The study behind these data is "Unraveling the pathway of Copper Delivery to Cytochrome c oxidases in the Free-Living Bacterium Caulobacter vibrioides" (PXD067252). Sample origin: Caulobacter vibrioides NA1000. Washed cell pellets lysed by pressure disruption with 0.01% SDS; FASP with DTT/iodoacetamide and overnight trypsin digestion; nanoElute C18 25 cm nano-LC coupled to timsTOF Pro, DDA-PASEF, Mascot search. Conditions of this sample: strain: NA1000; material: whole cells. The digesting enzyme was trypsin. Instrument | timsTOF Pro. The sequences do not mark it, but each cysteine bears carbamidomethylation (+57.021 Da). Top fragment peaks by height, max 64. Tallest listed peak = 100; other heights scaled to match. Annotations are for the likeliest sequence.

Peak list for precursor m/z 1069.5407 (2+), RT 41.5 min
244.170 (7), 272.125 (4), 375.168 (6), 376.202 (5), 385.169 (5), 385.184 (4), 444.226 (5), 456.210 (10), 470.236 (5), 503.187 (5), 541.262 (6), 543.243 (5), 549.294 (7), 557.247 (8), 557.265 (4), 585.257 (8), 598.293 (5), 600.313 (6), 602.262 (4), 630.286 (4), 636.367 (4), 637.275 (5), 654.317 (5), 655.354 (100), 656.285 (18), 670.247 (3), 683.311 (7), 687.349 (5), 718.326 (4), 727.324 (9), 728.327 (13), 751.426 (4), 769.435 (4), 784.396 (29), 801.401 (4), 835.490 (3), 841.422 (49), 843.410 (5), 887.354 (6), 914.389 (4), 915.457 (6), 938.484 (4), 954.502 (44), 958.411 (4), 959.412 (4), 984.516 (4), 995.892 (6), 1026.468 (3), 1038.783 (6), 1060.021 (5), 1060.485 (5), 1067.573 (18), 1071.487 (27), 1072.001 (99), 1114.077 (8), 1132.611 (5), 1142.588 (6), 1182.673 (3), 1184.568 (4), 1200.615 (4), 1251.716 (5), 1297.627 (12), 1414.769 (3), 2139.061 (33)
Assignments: 655.354 [y6], 784.396 [y7 +E], 841.422 [y8 +G], 954.502 [y9 +I], 1067.573 [y10 +L], 1251.716 [y12 +AL], 385.169 [b4], 456.210 [b5 +A], 585.257 [b6 +E], 656.285 [b7 +A], 727.324 [b8 +A], 887.354 [b9 +C], 958.411 [b10 +A], 1071.487 [b11 +L], 1184.568 [b12 +L], 1297.627 [b13 +I], 444.226 [y4-NH3], 541.262 [y5-NH3], 272.125 [int. AAE], 959.412 [b10 isotope]
Candidates: {"DPTAAEAACALLIGEPPSAQR": "90%"}
Mods: only the fixed ones
Elemental formula: C90H148N26O32S
Theoretical neutral mass: 2137.0474 Da
Error: +9.1 ppm
Share of listed intensity explained: 51%
Bonds covered: 12 of 20
Organism: Caulobacter vibrioides
Measured neutral mass: 2137.067 Da
Residues whose order the peaks leave open: D1-A4, P16-R21